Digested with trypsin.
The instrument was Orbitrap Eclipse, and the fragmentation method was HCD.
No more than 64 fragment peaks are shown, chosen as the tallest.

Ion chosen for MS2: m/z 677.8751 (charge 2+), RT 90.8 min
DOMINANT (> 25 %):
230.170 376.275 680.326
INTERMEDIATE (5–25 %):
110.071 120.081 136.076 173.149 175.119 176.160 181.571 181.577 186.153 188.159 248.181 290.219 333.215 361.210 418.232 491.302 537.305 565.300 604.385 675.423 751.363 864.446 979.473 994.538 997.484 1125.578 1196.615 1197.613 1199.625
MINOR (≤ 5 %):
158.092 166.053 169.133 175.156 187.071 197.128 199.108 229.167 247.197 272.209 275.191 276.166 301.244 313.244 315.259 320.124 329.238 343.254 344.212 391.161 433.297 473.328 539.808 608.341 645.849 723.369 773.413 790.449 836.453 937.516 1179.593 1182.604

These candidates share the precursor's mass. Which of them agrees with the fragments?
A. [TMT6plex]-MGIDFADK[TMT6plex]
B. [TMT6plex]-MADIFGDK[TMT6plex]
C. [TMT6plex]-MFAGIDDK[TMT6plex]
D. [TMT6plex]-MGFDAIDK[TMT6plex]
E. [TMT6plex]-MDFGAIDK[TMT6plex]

D = [TMT6plex]-MGFDAIDK[TMT6plex]. b and y ion matches: 8 for A, 6 for B, 6 for C, 14 for D and 10 for E.

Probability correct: 99%
Matched peaks: 376.275 is y1+, 491.302 is y2+, 604.385 is y3+, 675.423 is y4+, 790.449 is y5+, 937.516 is y6+, 994.538 is y7+, 361.210 is b1+, 418.232 is b2+, 565.300 is b3+, 680.326 is b4+, 751.363 is b5+, 864.446 is b6+, 979.473 is b7+, 333.215 is a1+, 537.305 is a3+, 723.369 is a5+, 836.453 is a6+, 187.071 is internal DA, 320.124 is internal GFD, 391.161 is internal GFDA, 120.081 is immonium F, 230.170 is intact tag